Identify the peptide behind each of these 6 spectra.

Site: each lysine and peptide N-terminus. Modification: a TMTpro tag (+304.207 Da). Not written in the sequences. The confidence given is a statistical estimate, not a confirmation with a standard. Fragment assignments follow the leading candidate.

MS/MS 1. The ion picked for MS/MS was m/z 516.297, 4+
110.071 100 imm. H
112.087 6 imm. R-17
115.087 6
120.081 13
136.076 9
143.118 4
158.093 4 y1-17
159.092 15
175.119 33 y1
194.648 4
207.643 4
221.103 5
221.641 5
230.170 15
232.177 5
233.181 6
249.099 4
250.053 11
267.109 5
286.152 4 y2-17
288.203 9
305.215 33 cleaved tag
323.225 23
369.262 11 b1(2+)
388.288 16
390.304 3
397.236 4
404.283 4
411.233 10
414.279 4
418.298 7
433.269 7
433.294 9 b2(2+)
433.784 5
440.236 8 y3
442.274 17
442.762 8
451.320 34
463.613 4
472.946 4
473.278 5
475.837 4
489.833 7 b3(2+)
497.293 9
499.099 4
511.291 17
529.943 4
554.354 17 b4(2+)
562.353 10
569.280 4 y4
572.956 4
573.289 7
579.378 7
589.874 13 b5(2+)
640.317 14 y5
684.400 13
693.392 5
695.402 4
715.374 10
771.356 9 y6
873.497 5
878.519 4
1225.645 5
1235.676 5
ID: KQLEALMAEHQR (prob. 99%)

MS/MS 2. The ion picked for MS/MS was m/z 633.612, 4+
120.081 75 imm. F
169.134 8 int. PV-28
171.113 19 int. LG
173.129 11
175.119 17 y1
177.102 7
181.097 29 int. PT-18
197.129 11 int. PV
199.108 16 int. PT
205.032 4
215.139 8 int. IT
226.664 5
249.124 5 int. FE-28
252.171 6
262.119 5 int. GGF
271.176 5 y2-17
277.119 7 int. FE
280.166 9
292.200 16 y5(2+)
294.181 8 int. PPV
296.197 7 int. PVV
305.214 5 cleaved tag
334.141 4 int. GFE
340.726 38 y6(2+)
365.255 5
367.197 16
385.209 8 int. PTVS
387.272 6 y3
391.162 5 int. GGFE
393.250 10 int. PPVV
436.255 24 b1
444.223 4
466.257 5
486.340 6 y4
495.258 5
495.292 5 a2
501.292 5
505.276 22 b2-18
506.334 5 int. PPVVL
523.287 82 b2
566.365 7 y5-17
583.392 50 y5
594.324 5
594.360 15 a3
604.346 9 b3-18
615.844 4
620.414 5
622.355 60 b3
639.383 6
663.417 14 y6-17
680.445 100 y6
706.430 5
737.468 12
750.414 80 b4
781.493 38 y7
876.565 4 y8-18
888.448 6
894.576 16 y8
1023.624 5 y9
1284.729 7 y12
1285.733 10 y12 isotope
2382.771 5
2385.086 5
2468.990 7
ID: MSVQPTVSLGGFEITPPVVLR (prob. 99%)

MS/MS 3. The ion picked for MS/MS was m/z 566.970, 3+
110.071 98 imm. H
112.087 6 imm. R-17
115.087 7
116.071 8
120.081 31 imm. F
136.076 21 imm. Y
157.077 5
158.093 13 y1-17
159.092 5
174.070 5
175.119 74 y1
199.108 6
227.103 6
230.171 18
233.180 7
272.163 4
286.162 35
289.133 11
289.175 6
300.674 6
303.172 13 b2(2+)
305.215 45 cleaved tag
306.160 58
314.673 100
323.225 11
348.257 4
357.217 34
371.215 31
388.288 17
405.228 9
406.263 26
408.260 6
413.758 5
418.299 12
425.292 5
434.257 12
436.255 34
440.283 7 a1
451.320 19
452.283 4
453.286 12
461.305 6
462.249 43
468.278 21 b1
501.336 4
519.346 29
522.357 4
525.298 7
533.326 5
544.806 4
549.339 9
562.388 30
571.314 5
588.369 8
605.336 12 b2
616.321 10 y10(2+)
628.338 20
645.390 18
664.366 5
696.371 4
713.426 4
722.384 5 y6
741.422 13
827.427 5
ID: YHLMQFAEVTR (prob. 90%)

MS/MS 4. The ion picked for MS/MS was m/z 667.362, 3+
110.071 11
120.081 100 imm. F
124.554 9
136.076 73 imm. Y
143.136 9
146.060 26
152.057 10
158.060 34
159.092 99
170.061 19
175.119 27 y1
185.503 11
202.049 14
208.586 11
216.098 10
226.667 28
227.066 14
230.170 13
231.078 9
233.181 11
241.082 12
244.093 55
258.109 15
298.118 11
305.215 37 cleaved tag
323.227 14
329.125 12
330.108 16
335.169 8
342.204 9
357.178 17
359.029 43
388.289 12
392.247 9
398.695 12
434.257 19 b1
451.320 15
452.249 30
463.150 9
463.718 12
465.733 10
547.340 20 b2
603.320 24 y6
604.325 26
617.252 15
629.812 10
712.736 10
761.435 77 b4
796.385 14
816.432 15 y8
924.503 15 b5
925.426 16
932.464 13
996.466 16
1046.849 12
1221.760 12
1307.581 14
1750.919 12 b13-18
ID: ELVDYFLNVATAQGR (prob. 99%)

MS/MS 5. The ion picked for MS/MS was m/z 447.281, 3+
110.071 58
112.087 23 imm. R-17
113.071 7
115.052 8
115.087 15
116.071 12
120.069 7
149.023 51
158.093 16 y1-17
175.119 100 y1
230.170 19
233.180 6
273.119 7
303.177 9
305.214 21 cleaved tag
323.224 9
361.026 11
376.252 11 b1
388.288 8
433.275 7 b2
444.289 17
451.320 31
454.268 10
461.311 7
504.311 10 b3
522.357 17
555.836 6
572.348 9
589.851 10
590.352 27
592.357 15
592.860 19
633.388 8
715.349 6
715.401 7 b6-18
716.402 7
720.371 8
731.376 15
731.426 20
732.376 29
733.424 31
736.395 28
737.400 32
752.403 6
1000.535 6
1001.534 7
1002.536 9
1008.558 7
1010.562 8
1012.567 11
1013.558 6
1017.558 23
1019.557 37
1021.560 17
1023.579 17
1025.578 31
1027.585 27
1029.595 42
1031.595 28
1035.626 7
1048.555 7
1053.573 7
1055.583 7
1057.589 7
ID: AGATAGKR (prob. 95%)

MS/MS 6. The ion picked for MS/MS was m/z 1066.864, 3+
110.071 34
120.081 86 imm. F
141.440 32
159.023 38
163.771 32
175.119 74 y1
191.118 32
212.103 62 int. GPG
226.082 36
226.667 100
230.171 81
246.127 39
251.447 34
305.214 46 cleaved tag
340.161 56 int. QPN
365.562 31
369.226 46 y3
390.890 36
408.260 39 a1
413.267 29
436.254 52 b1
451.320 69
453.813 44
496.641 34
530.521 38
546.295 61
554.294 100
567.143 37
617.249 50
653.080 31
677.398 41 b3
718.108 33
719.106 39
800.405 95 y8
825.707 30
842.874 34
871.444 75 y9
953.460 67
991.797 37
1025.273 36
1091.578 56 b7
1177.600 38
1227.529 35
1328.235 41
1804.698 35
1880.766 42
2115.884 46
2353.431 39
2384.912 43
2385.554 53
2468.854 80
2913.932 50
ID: MLQTQNAAFQPNQYQM(ox)LAGPGGYPPR (prob. 90%)

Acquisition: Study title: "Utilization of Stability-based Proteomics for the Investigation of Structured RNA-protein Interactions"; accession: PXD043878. The biological source of the sample is Homo sapiens. Cleavage enzyme: trypsin. Spectra were acquired by HCD fragmentation; the instrument was Orbitrap Exploris 480.